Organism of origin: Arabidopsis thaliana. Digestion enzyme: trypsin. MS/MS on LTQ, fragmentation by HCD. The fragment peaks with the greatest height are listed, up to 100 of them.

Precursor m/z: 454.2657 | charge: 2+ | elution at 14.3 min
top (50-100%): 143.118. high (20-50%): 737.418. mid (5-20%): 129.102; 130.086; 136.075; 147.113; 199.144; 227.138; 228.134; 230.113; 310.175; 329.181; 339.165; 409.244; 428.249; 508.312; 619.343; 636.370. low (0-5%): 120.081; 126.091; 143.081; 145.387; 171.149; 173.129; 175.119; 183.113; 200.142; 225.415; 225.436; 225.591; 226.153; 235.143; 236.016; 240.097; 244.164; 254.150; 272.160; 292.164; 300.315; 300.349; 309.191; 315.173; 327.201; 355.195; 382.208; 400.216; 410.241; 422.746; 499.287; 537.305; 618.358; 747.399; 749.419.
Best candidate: [Carbamidomethyl]-LTQVVYK
Match confidence: probable
Modified residues: carbamidomethylation on the N-terminus | Elemental formula: C42H70N10O12 | Monoisotopic mass: 906.5175 Da | Error: -0.7 ppm | Bond coverage: 6 of 6
Fragment matches:
mz,ion
147.113,y1
310.175,y2
409.244,y3
508.312,y4
636.370,y5
737.418,y6
272.160,b2
400.216,b3
499.287,b4
129.102,y1-18
130.086,y1-17
292.164,y2-18
619.343,y5-17
254.150,b2-18
382.208,b3-18
143.118,a1
244.164,a2
171.149,internal-VV-28
199.144,internal-VV
228.134,internal-QV
230.113,internal-TQ
327.201,internal-QVV
329.181,internal-TQV
428.249,internal-TQVV
136.075,imm(Y)